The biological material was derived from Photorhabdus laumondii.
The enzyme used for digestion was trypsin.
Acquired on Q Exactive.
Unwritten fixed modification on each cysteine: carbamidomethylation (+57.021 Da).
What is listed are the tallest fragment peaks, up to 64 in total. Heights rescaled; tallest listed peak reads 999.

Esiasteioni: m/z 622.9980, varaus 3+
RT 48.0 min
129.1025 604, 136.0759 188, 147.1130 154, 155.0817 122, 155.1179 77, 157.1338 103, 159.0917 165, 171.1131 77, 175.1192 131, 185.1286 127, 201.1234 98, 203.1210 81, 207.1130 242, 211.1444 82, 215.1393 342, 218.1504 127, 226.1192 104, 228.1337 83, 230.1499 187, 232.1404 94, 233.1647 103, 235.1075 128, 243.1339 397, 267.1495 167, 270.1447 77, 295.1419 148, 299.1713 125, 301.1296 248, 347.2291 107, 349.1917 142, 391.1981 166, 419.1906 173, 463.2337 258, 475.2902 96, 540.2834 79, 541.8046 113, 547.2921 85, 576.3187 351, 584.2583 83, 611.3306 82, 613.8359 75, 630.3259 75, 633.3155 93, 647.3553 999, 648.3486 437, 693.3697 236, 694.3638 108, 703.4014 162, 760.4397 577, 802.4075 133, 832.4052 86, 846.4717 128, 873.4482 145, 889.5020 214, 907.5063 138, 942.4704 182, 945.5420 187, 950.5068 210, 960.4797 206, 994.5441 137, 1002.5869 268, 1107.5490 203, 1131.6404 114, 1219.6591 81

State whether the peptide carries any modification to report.
No, nothing to report.

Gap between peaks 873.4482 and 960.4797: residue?
A difference of 87.0315 is observed; it matches serine (S), residue mass 87.0320.

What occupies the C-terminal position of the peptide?
The residue is lysine (K).

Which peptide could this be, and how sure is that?
TKPTGYPGASFIALNMAK (99%)

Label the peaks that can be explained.
y1+ = 147.11, y2+ = 218.15, y3+ = 349.19, y4+ = 463.23, y5+ = 576.32, y6+ = 647.36, y7+ = 760.44, y8+ = 907.51, y9+ = 994.54, y12+ = 1219.66, b2+ = 230.15, b8+ = 802.41, b9+ = 873.45, b10+ = 960.48, b11+ = 1107.55, y1-H2O+ = 129.10, y2-NH3+ = 201.12, b6-H2O+ = 630.33, b10-H2O+ = 942.47, b14-NH3++ = 694.36, internal-PG = 155.08, internal-IA-CO = 157.13, internal-IA = 185.13, internal-SF-CO = 207.11, internal-PGA = 226.12, internal-LN = 228.13, internal-SF = 235.11, internal-ALN = 299.17, internal-PTGY = 419.19, Imm-Y = 136.08, y6+ isotope = 648.35

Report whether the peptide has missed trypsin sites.
The peptide contains none.

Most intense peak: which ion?
The identity of the m/z 647.3553 peak is y6+: the last 6 residues (ALNMAK), charge 1+.

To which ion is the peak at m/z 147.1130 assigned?
m/z 147.1130 is due to y1+, that is, the last residue (K), charge 1+.

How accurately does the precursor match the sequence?
The expected m/z is 622.9976, making the error +0.7 ppm.